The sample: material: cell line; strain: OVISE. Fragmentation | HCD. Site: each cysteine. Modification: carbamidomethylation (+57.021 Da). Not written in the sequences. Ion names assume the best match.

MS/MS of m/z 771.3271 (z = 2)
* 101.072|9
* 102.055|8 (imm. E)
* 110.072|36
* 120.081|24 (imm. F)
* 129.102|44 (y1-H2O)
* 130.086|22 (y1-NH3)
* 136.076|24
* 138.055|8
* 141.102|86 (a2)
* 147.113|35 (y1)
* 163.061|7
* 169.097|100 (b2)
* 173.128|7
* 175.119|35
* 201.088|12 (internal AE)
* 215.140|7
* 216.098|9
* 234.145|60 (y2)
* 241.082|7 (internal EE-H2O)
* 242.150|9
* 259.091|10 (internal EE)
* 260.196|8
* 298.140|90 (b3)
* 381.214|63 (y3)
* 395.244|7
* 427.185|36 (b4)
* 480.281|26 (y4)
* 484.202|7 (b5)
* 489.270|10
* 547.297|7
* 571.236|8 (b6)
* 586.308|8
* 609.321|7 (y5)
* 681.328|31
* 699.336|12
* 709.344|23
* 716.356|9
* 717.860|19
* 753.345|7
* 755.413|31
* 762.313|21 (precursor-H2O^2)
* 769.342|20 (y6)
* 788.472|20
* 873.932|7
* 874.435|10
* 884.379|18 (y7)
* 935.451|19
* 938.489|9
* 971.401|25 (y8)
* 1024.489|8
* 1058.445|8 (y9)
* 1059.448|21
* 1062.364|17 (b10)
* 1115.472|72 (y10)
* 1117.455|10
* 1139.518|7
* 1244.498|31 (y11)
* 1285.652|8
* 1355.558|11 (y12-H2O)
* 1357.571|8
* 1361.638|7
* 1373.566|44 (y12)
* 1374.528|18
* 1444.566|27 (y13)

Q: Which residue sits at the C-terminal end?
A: K, that is, lysine.

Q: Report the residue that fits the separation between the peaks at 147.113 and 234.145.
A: Delta = 87.032; match: serine (S) (residue mass 87.032).

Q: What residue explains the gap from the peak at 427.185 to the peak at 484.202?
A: Taking the difference yields 57.017, in agreement with glycine (G), residue mass 57.021.

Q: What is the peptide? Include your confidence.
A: PAEEGSSDCEVFSK (0.99)

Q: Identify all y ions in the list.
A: y1, y2, y3, y4, y5, y6, y7, y8, y9, y10, y11, y12 and y13.

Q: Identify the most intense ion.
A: At m/z 169.097 the ion is b2, which denotes the first 2 residues (PA), charge 1+.

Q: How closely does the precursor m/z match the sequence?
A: +2.9 ppm, based on a calculated m/z of 771.3249.